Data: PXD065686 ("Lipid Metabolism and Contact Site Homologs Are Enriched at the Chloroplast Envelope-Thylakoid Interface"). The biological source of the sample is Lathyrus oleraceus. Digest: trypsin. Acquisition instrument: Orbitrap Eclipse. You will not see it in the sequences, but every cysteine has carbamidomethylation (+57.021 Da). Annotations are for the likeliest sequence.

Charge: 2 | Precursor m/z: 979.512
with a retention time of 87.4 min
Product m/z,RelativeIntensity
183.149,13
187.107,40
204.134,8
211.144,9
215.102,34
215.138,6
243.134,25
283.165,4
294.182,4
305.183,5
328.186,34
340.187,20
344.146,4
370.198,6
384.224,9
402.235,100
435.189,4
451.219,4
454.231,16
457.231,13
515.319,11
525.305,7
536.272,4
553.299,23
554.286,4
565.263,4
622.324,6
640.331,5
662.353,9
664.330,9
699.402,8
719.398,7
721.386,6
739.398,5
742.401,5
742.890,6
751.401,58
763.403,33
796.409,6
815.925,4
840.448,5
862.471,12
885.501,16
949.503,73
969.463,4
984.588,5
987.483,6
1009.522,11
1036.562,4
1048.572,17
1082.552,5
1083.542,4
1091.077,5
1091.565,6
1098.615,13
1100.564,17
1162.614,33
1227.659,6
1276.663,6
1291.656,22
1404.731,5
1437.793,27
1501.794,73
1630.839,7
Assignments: 204.134 -> y2 +GK, 305.183 -> y3 +T, 402.235 -> y4 +P, 515.319 -> y5 +I, 662.353 -> y6 +M(ox), 763.403 -> y7 +T, 862.471 -> y8 +V, 949.503 -> y9 +S, 1048.572 -> y10 +V, 1162.614 -> y11 +N, 1291.656 -> y12 +E, 1404.731 -> y13 +L, 1501.794 -> y14 +P, 751.401 -> y14 2+, 1630.839 -> y15 +E, 815.925 -> y15 2+, 215.102 -> b2 +DV, 328.186 -> b3 +I, 457.231 -> b4 +E, 554.286 -> b5 +P, 796.409 -> b7 +LE, 1009.522 -> b9 +NV, 384.224 -> y4-H2O, 699.402 -> y7-CH4SO, 885.501 -> y9-CH4SO, 1098.615 -> y11-CH4SO, 1227.659 -> y12-CH4SO, 1437.793 -> y14-CH4SO, 719.398 -> y14-CH4SO 2+, 742.401 -> y14-H2O 2+, 742.890 -> y14-NH3 2+, 536.272 -> b5-H2O, 187.107 -> a2, 183.149 -> int. PL-CO, 211.144 -> int. PL, 215.138 -> int. IE-CO, 243.134 -> int. IE, 340.187 -> int. IEP, 435.189 -> int. SVTM(ox), 454.231 -> int. PLEN, 553.299 -> int. PLENV, 640.331 -> int. PLENVS
Rank 1: DVIEPLENVSVTM(ox)IPTGK
Probability correct: 99%
Could also be: none
Modifications: oxidation on M13
Calculated mass: 1957.0078 Da
Share of listed intensity explained: 87%
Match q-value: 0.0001
Protein match: PsbP C-terminal domain-containing protein (KIW84_035609, A0A9D4Y203)